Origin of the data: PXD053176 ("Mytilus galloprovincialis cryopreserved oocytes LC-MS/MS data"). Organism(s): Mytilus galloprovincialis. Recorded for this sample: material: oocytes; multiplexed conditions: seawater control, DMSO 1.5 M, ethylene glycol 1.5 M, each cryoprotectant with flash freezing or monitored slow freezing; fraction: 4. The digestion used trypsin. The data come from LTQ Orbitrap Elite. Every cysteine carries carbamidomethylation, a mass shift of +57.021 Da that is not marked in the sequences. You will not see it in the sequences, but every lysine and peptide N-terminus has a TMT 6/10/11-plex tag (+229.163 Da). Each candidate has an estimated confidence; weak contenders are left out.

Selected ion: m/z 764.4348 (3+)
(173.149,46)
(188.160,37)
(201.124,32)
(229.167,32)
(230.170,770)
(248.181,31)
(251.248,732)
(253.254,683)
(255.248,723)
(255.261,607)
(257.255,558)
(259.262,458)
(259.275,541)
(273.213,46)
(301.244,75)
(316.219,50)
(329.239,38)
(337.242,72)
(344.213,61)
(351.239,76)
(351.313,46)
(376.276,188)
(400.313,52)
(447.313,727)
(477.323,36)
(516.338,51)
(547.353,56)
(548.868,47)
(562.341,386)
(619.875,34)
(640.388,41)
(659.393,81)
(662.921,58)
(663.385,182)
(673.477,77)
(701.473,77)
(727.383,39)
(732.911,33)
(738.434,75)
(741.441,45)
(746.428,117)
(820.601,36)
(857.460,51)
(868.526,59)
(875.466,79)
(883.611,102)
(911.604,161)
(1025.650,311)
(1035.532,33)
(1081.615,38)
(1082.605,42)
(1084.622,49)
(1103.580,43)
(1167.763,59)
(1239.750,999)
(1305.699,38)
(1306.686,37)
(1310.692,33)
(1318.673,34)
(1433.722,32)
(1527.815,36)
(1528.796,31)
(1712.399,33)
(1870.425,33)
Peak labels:
ion	m/z
y1 +K	376.28
y2 +A	447.31
y3 +N[Deamidated]	562.34
y4 +T	663.39
b1 +N	344.21
b2 +K	701.47
b2^2	351.24
b4 +PI	911.60
b5 +N	1025.65
b7 +VD	1239.75
b9^2 +IE	741.44
y5-CH4SO	746.43
y6-CH4SO	875.47
y7-NH3	1035.53
y8-CH4SO	1103.58
a1	316.22
a2	673.48
a4	883.61
intact tag	230.17
Plausible peptides:
1) NKPINVDIEM[Oxidation]TN[Deamidated]AK	99%
Modified residues: oxidation on M10 and deamidation on N12
Formula: C91[13C]12H174N21[15N]3O31S
Precursor error: +0.6 ppm
Backbone bonds with an ion: 10 of 13
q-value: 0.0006
Neutral mass: 2290.283 Da
Order not shown by the fragments: P3-I4, V6-D7, I8-E9